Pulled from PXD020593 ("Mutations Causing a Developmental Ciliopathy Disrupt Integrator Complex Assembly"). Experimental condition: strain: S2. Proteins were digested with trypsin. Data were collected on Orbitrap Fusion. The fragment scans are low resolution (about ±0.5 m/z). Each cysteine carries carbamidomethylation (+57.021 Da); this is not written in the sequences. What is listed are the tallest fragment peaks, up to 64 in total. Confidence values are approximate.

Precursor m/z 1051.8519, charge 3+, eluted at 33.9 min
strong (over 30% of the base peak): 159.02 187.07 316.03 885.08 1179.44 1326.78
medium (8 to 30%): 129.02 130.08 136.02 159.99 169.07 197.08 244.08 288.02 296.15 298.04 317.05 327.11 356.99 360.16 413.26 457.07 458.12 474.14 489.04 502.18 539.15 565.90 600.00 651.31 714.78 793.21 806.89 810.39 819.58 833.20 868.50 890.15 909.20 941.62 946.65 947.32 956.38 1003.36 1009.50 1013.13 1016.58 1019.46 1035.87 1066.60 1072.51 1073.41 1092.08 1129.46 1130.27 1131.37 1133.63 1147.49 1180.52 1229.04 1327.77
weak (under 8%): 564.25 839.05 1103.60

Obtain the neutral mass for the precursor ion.
It is 3152.534 Da, since (m/z − 1.00728) × 3 gives that value.

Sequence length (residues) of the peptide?
It contains 27 residues.

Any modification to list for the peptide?
No, none to report.

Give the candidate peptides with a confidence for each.
SVEWPVVVDLFFYRDPEEAEKEEAAAK [almost certain, 99%]

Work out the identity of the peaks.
[(129.02, "y1-H2O"), (136.02, "imm. Y"), (159.02, "imm. W"), (169.07, "b2-H2O"), (187.07, "b2"), (288.02, "a3"), (298.04, "b3-H2O"), (316.03, "b3"), (360.16, "y4"), (502.18, "b4"), (651.31, "y12^2+"), (819.58, "y21^3+"), (868.50, "y15^2+ or a8"), (885.08, "y23^3+"), (1003.36, "b26^3+"), (1072.51, "y18^2+"), (1129.46, "y19^2+"), (1179.44, "y20^2+"), (1229.04, "y21^2+"), (1326.78, "y23^2+")]

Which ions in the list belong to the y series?
y4, y12, y18, y19, y20, y21 and y23.

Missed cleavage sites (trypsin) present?
Cleavage was missed after R14 and K21, for a total of 2.

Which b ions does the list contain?
b2, b3, b4 and b26.